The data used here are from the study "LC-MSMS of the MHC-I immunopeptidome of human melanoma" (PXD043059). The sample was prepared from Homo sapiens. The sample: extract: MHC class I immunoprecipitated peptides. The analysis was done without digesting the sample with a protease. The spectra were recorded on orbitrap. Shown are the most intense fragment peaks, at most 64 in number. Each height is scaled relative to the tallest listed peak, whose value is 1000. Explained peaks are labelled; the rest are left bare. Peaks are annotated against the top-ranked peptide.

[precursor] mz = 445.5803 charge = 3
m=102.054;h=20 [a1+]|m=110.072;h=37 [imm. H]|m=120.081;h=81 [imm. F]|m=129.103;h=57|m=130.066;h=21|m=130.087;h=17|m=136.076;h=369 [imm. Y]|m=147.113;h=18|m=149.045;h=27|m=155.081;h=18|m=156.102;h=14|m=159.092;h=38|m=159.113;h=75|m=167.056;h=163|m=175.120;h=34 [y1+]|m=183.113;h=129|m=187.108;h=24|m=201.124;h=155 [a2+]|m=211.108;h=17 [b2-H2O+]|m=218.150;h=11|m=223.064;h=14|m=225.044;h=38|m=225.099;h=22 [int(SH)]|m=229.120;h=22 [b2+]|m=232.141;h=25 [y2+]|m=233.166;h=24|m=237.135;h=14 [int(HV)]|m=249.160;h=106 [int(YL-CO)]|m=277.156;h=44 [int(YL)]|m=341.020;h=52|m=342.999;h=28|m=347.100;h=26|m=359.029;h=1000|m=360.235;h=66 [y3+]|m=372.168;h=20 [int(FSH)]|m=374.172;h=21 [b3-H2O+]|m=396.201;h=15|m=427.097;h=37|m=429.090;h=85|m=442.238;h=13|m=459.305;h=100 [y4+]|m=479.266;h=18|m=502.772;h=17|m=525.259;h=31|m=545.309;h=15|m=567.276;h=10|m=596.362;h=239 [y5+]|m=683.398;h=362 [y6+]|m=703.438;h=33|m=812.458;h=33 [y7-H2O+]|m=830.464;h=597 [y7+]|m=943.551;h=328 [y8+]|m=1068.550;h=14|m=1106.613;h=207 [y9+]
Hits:
1) EVYLFSHVKGR, 0.99
Chemical formula: C62H95N17O16 | Calculated mass: 1333.7143 Da | Matched intensity: 58% | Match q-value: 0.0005 | Source protein: S phase cyclin A-associated protein in the endoplasmic reticulum (SCAPER, Q9BY12)